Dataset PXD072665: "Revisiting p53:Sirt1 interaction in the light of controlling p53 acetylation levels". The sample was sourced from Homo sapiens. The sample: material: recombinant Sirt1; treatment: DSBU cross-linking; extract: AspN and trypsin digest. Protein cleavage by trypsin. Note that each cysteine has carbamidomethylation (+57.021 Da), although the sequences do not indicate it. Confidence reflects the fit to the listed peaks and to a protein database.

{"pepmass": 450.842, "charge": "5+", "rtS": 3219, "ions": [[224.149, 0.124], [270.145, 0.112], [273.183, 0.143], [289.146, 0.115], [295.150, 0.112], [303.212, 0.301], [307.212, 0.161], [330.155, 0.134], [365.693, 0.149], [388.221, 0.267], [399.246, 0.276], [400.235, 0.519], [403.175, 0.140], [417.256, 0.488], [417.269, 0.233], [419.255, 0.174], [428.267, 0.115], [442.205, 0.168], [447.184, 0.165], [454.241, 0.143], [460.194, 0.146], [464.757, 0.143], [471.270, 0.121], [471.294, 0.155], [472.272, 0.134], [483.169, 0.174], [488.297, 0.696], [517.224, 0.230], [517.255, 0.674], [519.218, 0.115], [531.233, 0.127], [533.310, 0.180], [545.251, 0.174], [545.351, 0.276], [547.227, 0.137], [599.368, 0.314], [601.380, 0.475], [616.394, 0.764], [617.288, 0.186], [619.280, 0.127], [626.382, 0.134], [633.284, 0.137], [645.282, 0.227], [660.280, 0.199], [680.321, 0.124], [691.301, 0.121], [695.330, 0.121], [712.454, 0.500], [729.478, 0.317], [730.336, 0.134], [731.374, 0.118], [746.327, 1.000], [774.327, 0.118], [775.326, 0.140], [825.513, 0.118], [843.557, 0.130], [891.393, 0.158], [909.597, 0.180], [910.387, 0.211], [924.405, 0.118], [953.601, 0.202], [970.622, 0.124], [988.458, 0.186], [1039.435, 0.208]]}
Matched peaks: y2 303.212, y3 417.256, y4 545.351, y4^2 273.183, y5 616.394, y6 729.478, y8 970.622, b8 988.458, y3-H2O 399.246, y3-NH3 400.235, y5-NH3 599.368, y6-NH3 712.454, y8-NH3 953.601, NDMR internal 517.224, MRQE internal 545.251
Top hit: TLNDMRQEYEQLIAKNRK
Reliability: 90%
Mods: none; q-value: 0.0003; Source protein: Keratin, type I cytoskeletal 9 (KRT9, P35527); Protein positions: 322-339; Taxon: Homo sapiens; Order not shown by the fragments: T1-E8, Y9-E10, Q11-L12, R17-K18